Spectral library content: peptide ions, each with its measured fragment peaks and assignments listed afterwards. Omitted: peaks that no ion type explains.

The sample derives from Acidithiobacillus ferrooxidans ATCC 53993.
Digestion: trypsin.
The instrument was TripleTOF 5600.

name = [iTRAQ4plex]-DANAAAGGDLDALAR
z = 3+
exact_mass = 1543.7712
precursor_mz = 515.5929
m/z (Th)|Intensity|label
246.160|44.2|y2
430.272|79.5|y4
445.213|100.0|b3
545.307|40.9|y5
587.288|35.4|b5
658.382|41.9|y6
773.426|35.7|y7
812.416|41.9|y8-H2O
887.471|45.2|y9
Confidence in the match: 99%

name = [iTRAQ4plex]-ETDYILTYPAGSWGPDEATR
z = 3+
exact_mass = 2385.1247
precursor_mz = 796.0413
m/z (Th)|Intensity|label
136.076|28.9|Y immonium
246.158|10.2|a1
274.149|13.7|b1
347.200|8.1|y3
476.243|28.6|y4
490.227|88.1|b3
625.290|24.8|a4
653.287|100.0|b4
671.299|6.6|y6-NH3
688.333|21.9|y6
745.344|36.6|y7
766.369|62.6|b5
879.462|18.6|b6
931.428|26.9|y8
962.501|38.2|b7-H2O
980.501|10.2|b7
1018.454|11.1|y9
1057.454|6.2|y10-H2O
1075.474|32.2|y10
1146.517|25.7|y11
1225.556|11.7|y12-H2O
1243.560|60.0|y12
Confidence in the match: 99%

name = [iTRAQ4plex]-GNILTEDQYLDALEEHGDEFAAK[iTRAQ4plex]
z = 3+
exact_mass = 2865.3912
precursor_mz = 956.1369
m/z (Th)|Intensity|label
136.075|18.4|Y immonium
202.128|11.6|b1
288.176|21.0|a2
291.212|38.0|y1
316.173|72.4|b2
362.255|42.8|y2
401.264|60.6|a3
429.257|100.0|b3
433.285|28.8|y3
474.180|12.6|internal-TEDQ
514.348|15.7|a4
542.341|59.2|b4
580.352|19.3|y4
625.379|19.7|b5-H2O
643.390|22.5|b5
709.406|31.8|y5
754.420|11.1|b6-H2O
772.427|20.4|b6
824.418|19.7|y6
881.445|80.5|y7
887.460|52.3|b7
997.499|11.3|b8-H2O
1015.516|53.8|b8
1018.509|53.3|y8
1147.553|23.5|y9
1161.561|15.7|b9-NH3
1178.598|29.3|b9
1276.590|27.9|y10
1291.681|11.9|b10
1389.697|20.4|y11
1406.699|22.0|b11
1460.715|18.8|y12
1477.756|14.1|b12
1575.758|22.6|y13
1688.829|16.2|y14
Confidence in the match: 99%